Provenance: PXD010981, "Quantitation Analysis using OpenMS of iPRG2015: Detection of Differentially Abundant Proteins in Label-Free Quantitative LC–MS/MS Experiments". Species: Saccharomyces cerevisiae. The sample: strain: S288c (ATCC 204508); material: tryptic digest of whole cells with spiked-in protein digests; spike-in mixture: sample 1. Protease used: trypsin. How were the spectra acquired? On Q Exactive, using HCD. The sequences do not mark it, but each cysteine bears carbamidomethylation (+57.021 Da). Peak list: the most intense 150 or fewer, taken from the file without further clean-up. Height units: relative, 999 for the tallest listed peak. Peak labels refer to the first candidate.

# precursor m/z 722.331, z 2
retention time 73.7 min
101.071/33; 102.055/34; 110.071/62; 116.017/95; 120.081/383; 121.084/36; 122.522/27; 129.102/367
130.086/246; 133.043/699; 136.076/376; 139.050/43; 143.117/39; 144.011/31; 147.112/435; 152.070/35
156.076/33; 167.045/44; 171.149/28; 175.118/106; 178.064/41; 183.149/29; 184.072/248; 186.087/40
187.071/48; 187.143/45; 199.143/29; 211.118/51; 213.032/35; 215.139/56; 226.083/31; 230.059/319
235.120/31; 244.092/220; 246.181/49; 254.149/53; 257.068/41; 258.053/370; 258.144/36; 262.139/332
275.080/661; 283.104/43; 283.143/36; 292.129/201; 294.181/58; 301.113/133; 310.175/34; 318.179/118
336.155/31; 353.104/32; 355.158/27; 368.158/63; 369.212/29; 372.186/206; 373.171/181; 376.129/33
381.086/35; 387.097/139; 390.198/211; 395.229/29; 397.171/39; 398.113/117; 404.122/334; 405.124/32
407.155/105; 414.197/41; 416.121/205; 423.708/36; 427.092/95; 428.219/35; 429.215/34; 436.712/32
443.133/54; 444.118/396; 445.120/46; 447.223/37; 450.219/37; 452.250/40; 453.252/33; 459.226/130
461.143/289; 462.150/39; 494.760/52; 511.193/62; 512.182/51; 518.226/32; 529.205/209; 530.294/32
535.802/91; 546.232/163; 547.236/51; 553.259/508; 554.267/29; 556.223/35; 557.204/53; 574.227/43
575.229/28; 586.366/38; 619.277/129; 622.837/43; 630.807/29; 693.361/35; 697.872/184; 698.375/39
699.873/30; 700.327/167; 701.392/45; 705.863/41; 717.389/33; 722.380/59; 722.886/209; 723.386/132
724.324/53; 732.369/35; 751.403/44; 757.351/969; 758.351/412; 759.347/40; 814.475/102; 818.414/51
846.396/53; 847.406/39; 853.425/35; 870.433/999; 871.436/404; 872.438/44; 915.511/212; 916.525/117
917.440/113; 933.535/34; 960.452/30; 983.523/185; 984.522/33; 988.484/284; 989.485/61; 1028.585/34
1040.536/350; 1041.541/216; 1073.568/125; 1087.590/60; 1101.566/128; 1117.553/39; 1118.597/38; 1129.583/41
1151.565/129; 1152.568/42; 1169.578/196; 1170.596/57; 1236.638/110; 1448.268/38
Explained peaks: 147.112 [y1+ +K] | 262.139 [y2+ +D] | 390.198 [y3+ +Q] | 553.259 [y4+ +Y] | 700.327 [y5+ +F] | 757.351 [y6+ +G] | 870.433 [y7+ +L] | 983.523 [y8+ +I] | 1040.536 [y9+ +G] | 1169.578 [y10+ +E] | 275.080 [b2+ +CN] | 404.122 [b3+ +E] | 461.143 [b4+ +G] | 574.227 [b5+ +I] | 129.102 [y1-H2O+] | 130.086 [y1-NH3+] | 372.186 [y3-H2O+] | 373.171 [y3-NH3+] | 1151.565 [y10-H2O+] | 257.068 [b2-H2O+] | 258.053 [b2-NH3+] | 387.097 [b3-NH3+] | 443.133 [b4-H2O+] | 444.118 [b4-NH3+] | 557.204 [b5-NH3+] | 133.043 [a1+] | 376.129 [a3+] | 546.232 [a5+] | 187.071 [int EG] | 226.083 [int NE-H2O] | 244.092 [int NE] | 283.104 [int NEG-H2O] | 292.129 [int YQ] | 301.113 [int NEG] | 318.179 [int LGF] | 368.158 [int GFY] | 407.155 [int YQD] | 414.197 [int NEGI] | 101.071 [Imm-Q] | 102.055 [Imm-E] | 120.081 [Imm-F] | 136.076 [Imm-Y] | 121.084 [Imm-F M+1] | 405.124 [b3+ M+1] | 445.120 [b4-NH3+ M+1] | 462.150 [b4+ M+1] | 547.236 [a5+ M+1] | 554.267 [y4+ M+1] | 575.229 [b5+ M+1] | 758.351 [y6+ M+1] | 871.436 [y7+ M+1] | 872.438 [y7+ M+2] | 984.522 [y8+ M+1] | 1041.541 [y9+ M+1] | 1152.568 [y10-H2O+ M+1]
Best candidate: CNEGILGFYQDK (near certain, 99%)
Elemental formula: C63H94N16O21S
Monoisotopic mass: 1442.6500 Da
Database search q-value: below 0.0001
Protein's organism: Saccharomyces cerevisiae